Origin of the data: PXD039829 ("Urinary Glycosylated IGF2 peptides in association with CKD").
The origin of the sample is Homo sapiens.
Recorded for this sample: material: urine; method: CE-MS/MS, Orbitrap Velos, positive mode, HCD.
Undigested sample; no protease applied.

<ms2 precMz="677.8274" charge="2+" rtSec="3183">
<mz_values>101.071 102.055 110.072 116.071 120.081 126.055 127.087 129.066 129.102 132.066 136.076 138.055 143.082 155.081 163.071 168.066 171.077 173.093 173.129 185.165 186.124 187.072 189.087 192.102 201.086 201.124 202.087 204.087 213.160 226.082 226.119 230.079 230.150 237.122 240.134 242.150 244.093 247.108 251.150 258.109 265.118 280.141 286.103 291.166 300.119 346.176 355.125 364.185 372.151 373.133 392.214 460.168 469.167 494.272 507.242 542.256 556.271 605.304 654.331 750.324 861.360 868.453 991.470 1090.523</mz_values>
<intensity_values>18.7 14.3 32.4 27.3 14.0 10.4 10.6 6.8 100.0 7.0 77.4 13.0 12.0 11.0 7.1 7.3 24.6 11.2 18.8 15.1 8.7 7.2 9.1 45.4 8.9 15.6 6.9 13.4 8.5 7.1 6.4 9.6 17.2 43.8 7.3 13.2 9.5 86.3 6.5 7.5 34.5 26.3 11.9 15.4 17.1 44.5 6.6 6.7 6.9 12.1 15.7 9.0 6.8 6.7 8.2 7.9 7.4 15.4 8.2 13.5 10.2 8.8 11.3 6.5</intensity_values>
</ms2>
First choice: YTVLQNEDTKSG
Confidence: 99%
Monoisotopic mass: 1353.6412 Da; Intensity explained: 39%; Bond coverage: 7 of 11; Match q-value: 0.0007; Source protein: Ceruloplasmin (CP, P00450); Position in protein: 1054-1065; Protein's organism: Homo sapiens; Precursor neutral mass: 1353.640 Da
Marked peaks: b2-H2O at 247.108; immonium Y at 136.076; b3-H2O at 346.176; a2 at 237.122; b2 at 265.118; immonium Q at 101.071; y4 at 392.214; y3 at 291.166; immonium E at 102.055; y7 at 750.324; y9 at 991.470; y8-NH3 at 861.360; internal NEDT at 460.168; y5 at 507.242; y2 at 163.071; internal QNE at 372.151; b3 at 364.185